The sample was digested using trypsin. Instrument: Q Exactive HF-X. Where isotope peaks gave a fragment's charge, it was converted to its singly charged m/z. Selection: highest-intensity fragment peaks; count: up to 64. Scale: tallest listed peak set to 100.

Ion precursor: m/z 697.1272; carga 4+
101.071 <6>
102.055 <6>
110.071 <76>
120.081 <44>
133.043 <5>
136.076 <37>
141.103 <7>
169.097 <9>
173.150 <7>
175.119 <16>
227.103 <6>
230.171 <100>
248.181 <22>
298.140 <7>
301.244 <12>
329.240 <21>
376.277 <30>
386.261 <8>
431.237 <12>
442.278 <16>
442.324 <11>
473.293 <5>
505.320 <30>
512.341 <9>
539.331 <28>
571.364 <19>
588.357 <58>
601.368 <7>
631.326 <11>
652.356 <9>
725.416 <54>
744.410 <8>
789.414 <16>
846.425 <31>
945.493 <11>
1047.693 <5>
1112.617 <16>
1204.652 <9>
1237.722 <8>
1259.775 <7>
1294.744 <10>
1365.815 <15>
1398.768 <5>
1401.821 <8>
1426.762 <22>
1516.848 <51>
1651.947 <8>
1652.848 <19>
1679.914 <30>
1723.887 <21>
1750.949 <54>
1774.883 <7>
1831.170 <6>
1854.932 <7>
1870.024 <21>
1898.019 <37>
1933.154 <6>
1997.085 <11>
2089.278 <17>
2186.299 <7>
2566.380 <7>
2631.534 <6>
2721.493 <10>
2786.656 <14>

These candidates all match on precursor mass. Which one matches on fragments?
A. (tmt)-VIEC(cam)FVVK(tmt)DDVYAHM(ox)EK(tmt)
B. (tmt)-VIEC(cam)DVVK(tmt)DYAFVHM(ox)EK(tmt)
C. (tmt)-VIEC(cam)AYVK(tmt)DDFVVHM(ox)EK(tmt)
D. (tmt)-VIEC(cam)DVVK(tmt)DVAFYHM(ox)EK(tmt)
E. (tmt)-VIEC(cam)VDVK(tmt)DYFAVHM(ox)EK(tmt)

B

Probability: 99%
Peak identities:
102.055,E immonium
110.071,H immonium
120.081,F immonium
133.043,C(cam) immonium
136.076,Y immonium
230.171,tag ion
301.244,a1
329.240,b1
376.277,y1
442.324,b2
473.293,int(K(tmt)D)
505.320,y2
571.364,b3
588.357,y3-CH4SO
652.356,y3
725.416,y4-CH4SO
789.414,y4
846.425,b5
945.493,b6
1401.821,b8
1516.848,b9
1679.914,b10
1750.949,b11
1870.024,a12
1898.019,b12
1997.085,b13